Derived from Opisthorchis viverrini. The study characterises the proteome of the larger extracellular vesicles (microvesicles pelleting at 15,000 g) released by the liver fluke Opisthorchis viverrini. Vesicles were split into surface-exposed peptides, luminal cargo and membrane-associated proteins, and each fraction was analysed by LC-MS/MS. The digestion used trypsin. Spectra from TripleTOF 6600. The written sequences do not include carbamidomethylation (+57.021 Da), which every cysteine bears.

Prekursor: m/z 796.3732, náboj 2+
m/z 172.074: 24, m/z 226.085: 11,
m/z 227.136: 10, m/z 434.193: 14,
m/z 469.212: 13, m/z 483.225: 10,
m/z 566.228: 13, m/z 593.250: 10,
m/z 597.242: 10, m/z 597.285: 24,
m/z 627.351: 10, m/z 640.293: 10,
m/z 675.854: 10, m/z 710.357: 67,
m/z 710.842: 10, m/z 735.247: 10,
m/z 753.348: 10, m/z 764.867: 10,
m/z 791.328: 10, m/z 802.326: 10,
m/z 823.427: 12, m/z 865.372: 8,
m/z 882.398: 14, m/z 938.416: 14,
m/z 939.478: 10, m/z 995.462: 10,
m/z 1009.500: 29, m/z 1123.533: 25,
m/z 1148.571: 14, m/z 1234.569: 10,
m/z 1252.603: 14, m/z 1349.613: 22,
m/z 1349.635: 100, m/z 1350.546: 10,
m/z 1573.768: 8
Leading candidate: GNAPENADILYDSGR
Reliability: confident, 99%
Mods: none; Elemental formula: C66H102N20O26; Theoretical neutral mass: 1590.7274 Da; Precursor error: +2.8 ppm; Explained intensity: 65%; Bond coverage: 9 of 14; Precursor neutral mass: 1590.732 Da; Residues whose order the peaks leave open: G1-N2, A7-D8, D12-R15
Annotated peaks: 172.07 = b2, 226.09 = b3-NH3, 434.19 = y4, 469.21 = b5, 566.23 = b6-NH3, 640.29 = internal PENADI, 710.36 = y6, 710.84 = y13(2+), 823.43 = y7, 865.37 = b9-NH3, 882.40 = b9, 995.46 = b10, 1009.50 = y9, 1123.53 = y10, 1234.57 = y11-H2O, 1252.60 = y11, 1349.64 = y12